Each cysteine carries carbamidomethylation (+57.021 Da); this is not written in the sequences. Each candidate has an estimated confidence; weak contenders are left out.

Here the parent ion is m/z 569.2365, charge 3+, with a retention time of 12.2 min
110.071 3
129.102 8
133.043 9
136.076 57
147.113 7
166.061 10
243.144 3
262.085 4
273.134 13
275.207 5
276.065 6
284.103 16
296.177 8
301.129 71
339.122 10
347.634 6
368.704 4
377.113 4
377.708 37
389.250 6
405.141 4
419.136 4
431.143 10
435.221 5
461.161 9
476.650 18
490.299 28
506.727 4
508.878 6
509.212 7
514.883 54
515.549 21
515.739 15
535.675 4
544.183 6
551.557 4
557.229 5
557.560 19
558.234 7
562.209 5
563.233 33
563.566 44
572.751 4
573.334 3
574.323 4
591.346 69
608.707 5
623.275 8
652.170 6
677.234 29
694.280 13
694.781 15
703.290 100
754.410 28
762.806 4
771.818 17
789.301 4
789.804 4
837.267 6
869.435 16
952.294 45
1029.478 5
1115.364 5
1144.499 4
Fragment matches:
  147.11 y(1)
  275.21 y(2)
  389.25 y(3)
  490.30 y(4)
  591.35 y(5)
  296.18 y(5)++
  754.41 y(6)
  377.71 y(6)++
  869.44 y(7)
  435.22 y(7)++
  1144.50 y(9)
  572.75 y(9)++
  623.28 y(10)++
  703.29 y(11)++
  771.82 y(12)++
  514.88 y(12)+++
  301.13 b(2)
  461.16 b(3)
  562.21 b(4)
  677.23 b(5)
  339.12 b(5)++
  837.27 b(6)
  419.14 b(6)++
  952.29 b(7)
  476.65 b(7)++
  1115.36 b(8)
  608.71 b(9)++
  129.10 y(1)-H2O
  573.33 y(5)-H2O
  574.32 y(5)-NH3
  368.70 y(6)-H2O++
  506.73 y(8)-NH3++
  694.28 y(11)-H2O++
  694.78 y(11)-NH3++
  273.13 a(2)
  563.23 precursor-H2O+++
  563.57 precursor-NH3+++
  243.14 int. NK
  262.09 int. CT
  276.07 int. DC
  377.11 int. CTD
  110.07 H immonium
  133.04 C(cam) immonium
  136.08 Y immonium
Candidate: YHCTDCDYTTNKK (confident)
Formula: C70H104N20O26S2 | Calculated mass: 1704.6872 Da | Error: +0.3 ppm | Matched intensity: 84% | Residues the ladder does not order: none

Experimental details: Experimental condition: run type: standard. How were the ions fragmented? By HCD. Material: synthetic peptides.